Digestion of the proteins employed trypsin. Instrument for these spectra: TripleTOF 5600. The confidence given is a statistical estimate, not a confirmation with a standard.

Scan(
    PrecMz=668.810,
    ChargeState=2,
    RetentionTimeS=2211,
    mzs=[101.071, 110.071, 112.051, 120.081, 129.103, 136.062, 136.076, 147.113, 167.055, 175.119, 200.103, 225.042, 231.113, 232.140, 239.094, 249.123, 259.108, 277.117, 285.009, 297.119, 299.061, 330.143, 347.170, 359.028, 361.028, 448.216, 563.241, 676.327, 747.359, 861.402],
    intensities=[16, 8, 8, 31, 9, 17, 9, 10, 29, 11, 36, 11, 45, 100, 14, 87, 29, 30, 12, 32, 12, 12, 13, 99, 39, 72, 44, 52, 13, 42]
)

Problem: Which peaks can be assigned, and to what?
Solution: 175.119 y1, 232.140 y2, 347.170 y3, 448.216 y4, 563.241 y5, 676.327 y6, 747.359 y7, 861.402 y8, 277.117 b2, 259.108 b2-H2O, 330.143 b3-H2O, 249.123 a2, 200.103 int AQ, 101.071 Imm-Q, 120.081 Imm-F

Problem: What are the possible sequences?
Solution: {"EFAQNAIDTDGR": "99%"}